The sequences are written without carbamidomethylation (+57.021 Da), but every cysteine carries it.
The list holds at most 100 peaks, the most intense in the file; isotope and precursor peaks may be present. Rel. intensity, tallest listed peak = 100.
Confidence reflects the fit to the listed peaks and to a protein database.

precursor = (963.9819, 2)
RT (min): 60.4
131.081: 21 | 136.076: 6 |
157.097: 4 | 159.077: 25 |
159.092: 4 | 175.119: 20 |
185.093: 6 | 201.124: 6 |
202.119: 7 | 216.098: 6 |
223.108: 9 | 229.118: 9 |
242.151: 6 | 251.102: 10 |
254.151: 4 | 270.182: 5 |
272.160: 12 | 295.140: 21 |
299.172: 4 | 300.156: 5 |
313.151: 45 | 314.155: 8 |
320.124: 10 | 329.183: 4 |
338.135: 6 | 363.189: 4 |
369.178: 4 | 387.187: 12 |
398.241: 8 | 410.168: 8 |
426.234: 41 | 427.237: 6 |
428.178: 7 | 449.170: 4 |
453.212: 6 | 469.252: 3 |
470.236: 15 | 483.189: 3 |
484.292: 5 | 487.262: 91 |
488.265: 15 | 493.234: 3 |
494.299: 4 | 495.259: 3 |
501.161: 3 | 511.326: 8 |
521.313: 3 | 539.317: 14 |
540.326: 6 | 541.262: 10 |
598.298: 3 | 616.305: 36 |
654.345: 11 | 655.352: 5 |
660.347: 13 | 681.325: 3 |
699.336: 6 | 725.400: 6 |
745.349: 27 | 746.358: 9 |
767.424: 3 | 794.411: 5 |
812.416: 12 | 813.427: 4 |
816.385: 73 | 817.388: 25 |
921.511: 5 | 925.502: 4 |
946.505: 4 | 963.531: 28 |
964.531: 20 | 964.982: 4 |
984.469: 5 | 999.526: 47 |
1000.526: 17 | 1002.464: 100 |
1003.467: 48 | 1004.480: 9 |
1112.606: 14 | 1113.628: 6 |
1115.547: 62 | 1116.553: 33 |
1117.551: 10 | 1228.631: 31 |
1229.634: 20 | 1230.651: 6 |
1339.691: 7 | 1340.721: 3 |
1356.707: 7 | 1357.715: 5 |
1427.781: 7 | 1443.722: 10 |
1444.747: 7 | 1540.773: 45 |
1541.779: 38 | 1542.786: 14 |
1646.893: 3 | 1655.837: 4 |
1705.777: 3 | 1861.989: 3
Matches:
* SALDPSQLLWAEEPTNR - 99%
Bonds covered: 12 of 16; Source protein: Phosphatase and actin regulator 2 (PHACTR2, O75167); Location: 366-382; Organism: Homo sapiens; Precursor neutral mass: 1925.949 Da; Order taken from the database: S1-A2, S6-Q7, P14-N16
Interpreted peaks: 131.081 = a(2)+ | 157.097 = int(PS-CO) | 159.077 = b(2)+ | 159.092 = Imm-W | 175.119 = y(1)+ | 185.093 = int(PS) | 201.124 = int(LD-CO) | 216.098 = int(SQ) | 229.118 = int(LD) | 242.151 = int(QL) | 254.151 = b(3)-H2O+ | 272.160 = b(3)+ | 295.140 = int(PSQ-H2O) | 300.156 = int(ALD) | 313.151 = int(PSQ) | 314.155 = int(PSQ) isotope | 329.183 = int(SQL) | 369.178 = b(4)-H2O+ | 387.187 = b(4)+ | 426.234 = int(PSQL) | 427.237 = int(PSQL) isotope | 428.178 = int(DPSQ) | 469.252 = y(4)-H2O+ | 470.236 = y(4)-NH3+ | 484.292 = int(LLWA) | 487.262 = y(4)+ | 488.265 = y(4)+ isotope | 539.317 = int(PSQLL) | 598.298 = y(5)-H2O+ | 616.305 = y(5)+ | 681.325 = b(7)-H2O+ | 699.336 = b(7)+ | 725.400 = int(PSQLLW) | 745.349 = y(6)+ | 746.358 = y(6)+ isotope | 794.411 = b(8)-H2O+ | 812.416 = b(8)+ | 816.385 = y(7)+ | 817.388 = y(7)+ isotope | 925.502 = b(9)+ | 1002.464 = y(8)+ | 1003.467 = y(8)+ isotope | 1115.547 = y(9)+ | 1116.553 = y(9)+ isotope | 1117.551 = y(9)+ 2nd isotope | 1228.631 = y(10)+ | 1229.634 = y(10)+ isotope | 1443.722 = y(12)+ | 1540.773 = y(13)+ | 1541.779 = y(13)+ isotope | 1542.786 = y(13)+ 2nd isotope

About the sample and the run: Sample source (organism): Homo sapiens. Recorded for this sample: clinical group: histologically normal; time: adult; material: monocytes; extract: basic reversed-phase peptide fractionation; method: basic reversed-phase fractionation, LTQ Orbitrap Elite; fraction: 26. The peptide ions were fragmented by HCD.